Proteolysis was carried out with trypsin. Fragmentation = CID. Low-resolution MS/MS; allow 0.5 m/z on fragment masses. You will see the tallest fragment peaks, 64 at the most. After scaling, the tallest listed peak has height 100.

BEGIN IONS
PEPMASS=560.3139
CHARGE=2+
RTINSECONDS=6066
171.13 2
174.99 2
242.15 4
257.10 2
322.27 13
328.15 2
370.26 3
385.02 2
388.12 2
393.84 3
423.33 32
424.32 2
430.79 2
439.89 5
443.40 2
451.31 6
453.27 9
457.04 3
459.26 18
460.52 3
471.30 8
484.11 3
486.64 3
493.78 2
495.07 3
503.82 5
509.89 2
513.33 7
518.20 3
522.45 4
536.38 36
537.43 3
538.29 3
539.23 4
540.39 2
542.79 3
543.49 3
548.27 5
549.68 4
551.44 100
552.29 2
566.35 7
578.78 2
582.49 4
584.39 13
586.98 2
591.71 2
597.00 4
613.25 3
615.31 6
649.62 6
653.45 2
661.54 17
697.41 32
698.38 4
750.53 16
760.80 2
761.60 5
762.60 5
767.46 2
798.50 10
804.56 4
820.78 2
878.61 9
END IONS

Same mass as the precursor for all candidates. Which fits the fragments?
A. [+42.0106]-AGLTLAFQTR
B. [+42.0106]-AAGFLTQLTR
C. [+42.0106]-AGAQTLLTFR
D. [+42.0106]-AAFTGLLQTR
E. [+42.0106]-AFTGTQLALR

Answer C: [+42.0106]-AGAQTLLTFR. Matches (b and y ions) = 5 for A, 5 for B, 16 for C, 2 for D and 3 for E.

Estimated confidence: very strong, 99%
Peak labels:
y2: 322.27
y3: 423.33
y4: 536.38
y5: 649.62
y6: 750.53
y7: 878.61
y9++: 503.82
b2: 171.13
b3: 242.15
b4: 370.26
b5: 471.30
b6: 584.39
b7: 697.41
b8: 798.50
b5-H2O: 453.27
b6-H2O: 566.35
precursor-H2O++: 551.44
y3 M+1: 424.32
y4 M+1: 537.43
b7 M+1: 698.38